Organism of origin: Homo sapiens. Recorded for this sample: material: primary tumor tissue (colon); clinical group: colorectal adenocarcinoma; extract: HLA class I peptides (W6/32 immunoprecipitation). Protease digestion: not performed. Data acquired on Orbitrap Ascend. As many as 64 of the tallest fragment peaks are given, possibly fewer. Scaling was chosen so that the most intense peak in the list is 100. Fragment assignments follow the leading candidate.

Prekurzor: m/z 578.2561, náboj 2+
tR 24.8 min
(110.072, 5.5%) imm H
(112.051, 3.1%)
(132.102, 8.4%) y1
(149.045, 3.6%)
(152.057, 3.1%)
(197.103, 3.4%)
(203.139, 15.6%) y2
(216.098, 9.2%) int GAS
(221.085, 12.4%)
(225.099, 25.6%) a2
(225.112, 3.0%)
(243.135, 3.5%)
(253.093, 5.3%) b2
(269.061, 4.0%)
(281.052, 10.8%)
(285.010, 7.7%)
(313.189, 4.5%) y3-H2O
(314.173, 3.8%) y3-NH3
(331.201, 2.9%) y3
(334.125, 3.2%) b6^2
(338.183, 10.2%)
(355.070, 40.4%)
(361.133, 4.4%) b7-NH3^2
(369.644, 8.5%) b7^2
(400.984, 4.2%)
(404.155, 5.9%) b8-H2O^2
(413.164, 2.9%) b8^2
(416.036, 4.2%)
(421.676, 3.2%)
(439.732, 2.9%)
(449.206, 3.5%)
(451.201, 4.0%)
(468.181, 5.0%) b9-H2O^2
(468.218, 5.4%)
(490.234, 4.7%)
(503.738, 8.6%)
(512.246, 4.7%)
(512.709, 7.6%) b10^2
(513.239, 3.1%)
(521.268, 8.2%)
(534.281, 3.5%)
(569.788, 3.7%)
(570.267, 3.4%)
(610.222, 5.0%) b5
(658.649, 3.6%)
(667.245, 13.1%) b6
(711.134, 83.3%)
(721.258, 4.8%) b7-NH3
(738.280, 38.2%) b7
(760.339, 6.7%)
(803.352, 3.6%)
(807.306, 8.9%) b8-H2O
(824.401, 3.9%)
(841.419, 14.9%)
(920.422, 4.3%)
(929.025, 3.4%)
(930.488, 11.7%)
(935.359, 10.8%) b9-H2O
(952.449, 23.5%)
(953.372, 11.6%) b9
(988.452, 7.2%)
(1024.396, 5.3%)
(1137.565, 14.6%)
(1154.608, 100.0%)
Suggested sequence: DHQNDGASQAL
Confidence in the match: secure
PTMs: none | From protein: Protein ERGIC-53 (LMAN1, P49257) | Position in protein: 177-187 | Measured neutral mass: 1154.498 Da